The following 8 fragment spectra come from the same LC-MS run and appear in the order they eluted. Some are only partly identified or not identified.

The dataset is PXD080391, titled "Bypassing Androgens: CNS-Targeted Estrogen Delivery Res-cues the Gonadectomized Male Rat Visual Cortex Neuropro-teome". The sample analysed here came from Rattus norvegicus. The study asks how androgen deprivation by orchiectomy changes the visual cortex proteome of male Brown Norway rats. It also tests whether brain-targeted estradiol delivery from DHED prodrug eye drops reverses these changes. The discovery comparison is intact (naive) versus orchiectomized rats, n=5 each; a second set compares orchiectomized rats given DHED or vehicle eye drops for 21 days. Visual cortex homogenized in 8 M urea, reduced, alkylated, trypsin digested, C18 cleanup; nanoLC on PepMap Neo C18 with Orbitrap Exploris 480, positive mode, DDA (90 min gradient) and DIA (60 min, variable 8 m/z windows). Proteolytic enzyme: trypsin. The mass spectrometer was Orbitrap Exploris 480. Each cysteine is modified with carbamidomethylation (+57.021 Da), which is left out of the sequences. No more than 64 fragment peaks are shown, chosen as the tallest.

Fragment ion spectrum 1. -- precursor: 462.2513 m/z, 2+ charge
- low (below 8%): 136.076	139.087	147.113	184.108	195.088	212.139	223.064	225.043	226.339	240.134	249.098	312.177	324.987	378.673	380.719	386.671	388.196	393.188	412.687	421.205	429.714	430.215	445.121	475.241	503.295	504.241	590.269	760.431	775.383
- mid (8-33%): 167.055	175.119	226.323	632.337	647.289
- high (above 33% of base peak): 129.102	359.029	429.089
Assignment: YKEEARK 0.90
Explained intensity: 21%
Annotated peaks: 129.10 is y1-H2O, 136.08 is imm Y, 147.11 is y1, 380.72 is y6 2+, 421.21 is b3, 503.30 is y4, 632.34 is y5, 760.43 is y6
Probable second peptide in the scan: M(+15.99)KGDYHR (2+), giving 175.12 is y1, 312.18 is y2, 475.24 is y3, 590.27 is y4, 647.29 is y5, 775.38 is y6

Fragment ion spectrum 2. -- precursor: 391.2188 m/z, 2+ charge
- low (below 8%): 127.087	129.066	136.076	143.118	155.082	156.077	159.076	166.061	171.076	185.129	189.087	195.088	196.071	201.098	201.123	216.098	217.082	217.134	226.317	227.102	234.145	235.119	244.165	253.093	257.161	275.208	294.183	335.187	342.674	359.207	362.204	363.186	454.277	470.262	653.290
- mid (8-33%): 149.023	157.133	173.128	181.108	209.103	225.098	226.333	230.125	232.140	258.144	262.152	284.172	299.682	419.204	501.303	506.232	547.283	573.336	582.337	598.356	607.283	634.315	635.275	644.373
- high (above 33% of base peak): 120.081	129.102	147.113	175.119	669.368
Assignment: HAEVVAR 0.90
Explained intensity: 15%
Annotated peaks: 175.12 is y1, 181.11 is a2, 209.10 is b2, 419.20 is b4-H2O, 573.34 is y5, 644.37 is y6

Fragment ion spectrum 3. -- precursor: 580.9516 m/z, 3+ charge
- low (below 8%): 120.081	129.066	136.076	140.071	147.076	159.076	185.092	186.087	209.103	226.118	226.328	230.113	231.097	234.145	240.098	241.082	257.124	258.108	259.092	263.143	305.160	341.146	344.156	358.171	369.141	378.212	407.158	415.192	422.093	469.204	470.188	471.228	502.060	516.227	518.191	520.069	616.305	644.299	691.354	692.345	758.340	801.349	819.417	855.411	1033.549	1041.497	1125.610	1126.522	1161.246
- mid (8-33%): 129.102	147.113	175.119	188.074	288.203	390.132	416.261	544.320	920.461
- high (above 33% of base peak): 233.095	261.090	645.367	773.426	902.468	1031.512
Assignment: none found

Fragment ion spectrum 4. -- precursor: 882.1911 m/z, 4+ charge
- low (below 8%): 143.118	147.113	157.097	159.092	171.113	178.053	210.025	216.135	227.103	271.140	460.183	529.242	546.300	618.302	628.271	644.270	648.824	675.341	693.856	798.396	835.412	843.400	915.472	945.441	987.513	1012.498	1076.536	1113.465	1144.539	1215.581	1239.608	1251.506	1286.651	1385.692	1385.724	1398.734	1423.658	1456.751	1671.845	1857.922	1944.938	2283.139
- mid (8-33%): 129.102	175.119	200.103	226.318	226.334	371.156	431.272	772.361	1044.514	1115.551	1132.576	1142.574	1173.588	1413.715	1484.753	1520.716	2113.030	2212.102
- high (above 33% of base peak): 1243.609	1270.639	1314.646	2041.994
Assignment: VGSSMRPSLEAQAVAPSGEWSKPPSGSAVEDQKR 0.99
Explained intensity: 73%
Annotated peaks: 129.10 is a2, 143.12 is int AV-CO, 157.10 is b2, 159.09 is imm W, 171.11 is int AV, 175.12 is y1, 200.10 is int AQ, 216.14 is a3, 271.14 is int AQA, 371.16 is int PSGE, 431.27 is y3, 460.18 is int SGEW, 546.30 is y4, 618.30 is b6, 644.27 is int PSGEWS, 648.82 is b13-H2O 2+, 675.34 is y5, 915.47 is b9, 1044.51 is b10, 1076.54 is y10, 1115.55 is b11, 1173.59 is y11, 1243.61 is b12, 1270.64 is y12, 1286.65 is a13, 1314.65 is b13, 1385.72 is a14, 1398.73 is y13, 1413.72 is b14, 1456.75 is a15, 1484.75 is b15, 1671.85 is y15, 1857.92 is y17, 1944.94 is y18, 2041.99 is y19, 2113.03 is y20, 2212.10 is y21, 2283.14 is y22

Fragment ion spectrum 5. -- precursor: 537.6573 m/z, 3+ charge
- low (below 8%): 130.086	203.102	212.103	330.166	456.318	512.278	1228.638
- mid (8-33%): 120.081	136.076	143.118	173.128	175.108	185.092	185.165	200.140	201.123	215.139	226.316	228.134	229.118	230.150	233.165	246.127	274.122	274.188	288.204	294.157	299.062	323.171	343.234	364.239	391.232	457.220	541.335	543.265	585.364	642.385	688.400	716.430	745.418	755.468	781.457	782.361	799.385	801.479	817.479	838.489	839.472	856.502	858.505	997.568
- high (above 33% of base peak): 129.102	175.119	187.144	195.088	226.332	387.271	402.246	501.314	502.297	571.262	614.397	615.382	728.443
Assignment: LTKIEGLQNLVNLR 0.99
Explained intensity: 34%
Annotated peaks: 175.12 is y1, 187.14 is a2, 215.14 is b2, 288.20 is y2, 343.23 is b3, 402.25 is y3, 456.32 is b4, 501.31 is y4, 585.36 is b5, 614.40 is y5, 642.39 is b6, 728.44 is y6, 755.47 is b7, 839.47 is y7-NH3, 856.50 is y7, 997.57 is b9
Probable second peptide in the scan: HGVYNPNKIFGVTTLDIVR (4+), giving 195.09 is b2, 274.19 is y2, 294.16 is b3, 387.27 is y3, 457.22 is b4, 502.30 is y4, 571.26 is b5, 615.38 is y5, 716.43 is y6, 782.36 is b7, 817.48 is y7

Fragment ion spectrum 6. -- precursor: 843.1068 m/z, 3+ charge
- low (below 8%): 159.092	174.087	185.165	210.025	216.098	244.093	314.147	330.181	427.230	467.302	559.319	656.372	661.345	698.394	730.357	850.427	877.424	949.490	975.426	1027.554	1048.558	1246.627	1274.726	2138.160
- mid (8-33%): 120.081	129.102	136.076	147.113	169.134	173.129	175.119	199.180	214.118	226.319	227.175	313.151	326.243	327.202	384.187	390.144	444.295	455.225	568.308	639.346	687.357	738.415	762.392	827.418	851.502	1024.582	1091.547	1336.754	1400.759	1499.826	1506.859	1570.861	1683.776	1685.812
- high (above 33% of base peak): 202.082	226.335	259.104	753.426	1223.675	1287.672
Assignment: NSGMPSGAAAIAVLPVTLDTPM(+15.99)NRK 0.99
Explained intensity: 54%
Annotated peaks: 129.10 is y1-H2O, 147.11 is y1, 174.09 is a2, 202.08 is b2, 214.12 is int AAA, 216.10 is int SGA, 259.10 is b3, 313.15 is int PSGA, 327.20 is int AAAI, 384.19 is int PSGAA, 390.14 is b4, 455.23 is int PSGAAA, 661.35 is y5, 698.39 is y6-CH4SO, 762.39 is y6, 877.42 is y7, 1027.55 is y9-CH4SO, 1091.55 is y9, 1223.68 is y11-CH4SO, 1287.67 is y11, 1336.75 is y12-CH4SO, 1400.76 is y12, 1499.83 is y13, 1506.86 is y14-CH4SO, 1570.86 is y14, 2138.16 is y21

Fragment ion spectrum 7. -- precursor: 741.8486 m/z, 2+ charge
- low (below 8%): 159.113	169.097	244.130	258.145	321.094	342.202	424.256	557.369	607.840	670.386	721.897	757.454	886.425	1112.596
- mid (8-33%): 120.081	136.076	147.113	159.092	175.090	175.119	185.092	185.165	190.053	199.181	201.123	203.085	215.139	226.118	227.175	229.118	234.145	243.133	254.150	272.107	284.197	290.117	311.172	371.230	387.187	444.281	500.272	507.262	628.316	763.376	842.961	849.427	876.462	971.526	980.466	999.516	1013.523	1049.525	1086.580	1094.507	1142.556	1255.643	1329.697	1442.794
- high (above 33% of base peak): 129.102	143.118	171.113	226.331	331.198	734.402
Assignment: MASVNMDPALMFR 0.99
Explained intensity: 18%
Annotated peaks: 120.08 is imm F, 175.09 is a2, 175.12 is y1, 203.09 is b2, 272.11 is b3-H2O, 290.12 is b3, 734.40 is y6, 849.43 is y7, 980.47 is y8, 1094.51 is y9
Probable second peptide in the scan: AVLSAVELLDKSNQAELLPSK (3+), giving 147.11 is y1, 171.11 is b2, 234.15 is y2, 284.20 is b3, 331.20 is y3, 371.23 is b4, 444.28 is y4, 557.37 is y5, 1086.58 is y10, 1329.70 is y12

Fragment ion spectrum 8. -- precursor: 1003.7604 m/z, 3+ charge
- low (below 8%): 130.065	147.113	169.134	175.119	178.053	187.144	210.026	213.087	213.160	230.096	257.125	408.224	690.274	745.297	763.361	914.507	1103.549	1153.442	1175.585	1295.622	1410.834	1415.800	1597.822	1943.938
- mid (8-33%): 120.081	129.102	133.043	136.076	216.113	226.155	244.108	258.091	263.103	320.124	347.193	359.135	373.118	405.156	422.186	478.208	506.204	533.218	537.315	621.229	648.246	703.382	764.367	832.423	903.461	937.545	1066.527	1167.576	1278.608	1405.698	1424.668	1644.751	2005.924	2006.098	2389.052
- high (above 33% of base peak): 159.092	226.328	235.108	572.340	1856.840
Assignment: DFGWDPCFQPDGYEQTYAEMPKAEK 0.99
Explained intensity: 66%
Annotated peaks: 120.08 is imm F, 129.10 is y1-H2O, 133.04 is imm C(cam), 136.08 is imm Y, 147.11 is y1, 159.09 is imm W, 213.09 is int DP, 216.11 is int GW-CO, 226.16 is int PK, 230.10 is int PC-CO, 235.11 is a2, 244.11 is int GW, 258.09 is int PC, 263.10 is b2, 320.12 is b3, 347.19 is y3, 359.14 is int GWD, 373.12 is int DPC, 478.21 is a4, 506.20 is b4, 533.22 is int PCFQ, 572.34 is y5, 621.23 is b5, 690.27 is int PDGYEQ, 703.38 is y6, 745.30 is int PCFQPD, 832.42 is y7, 903.46 is y8, 1066.53 is y9, 1153.44 is b9, 1167.58 is y10, 1278.61 is y11-NH3, 1295.62 is y11, 1424.67 is y12, 1644.75 is y14, 1856.84 is y16, 2389.05 is y20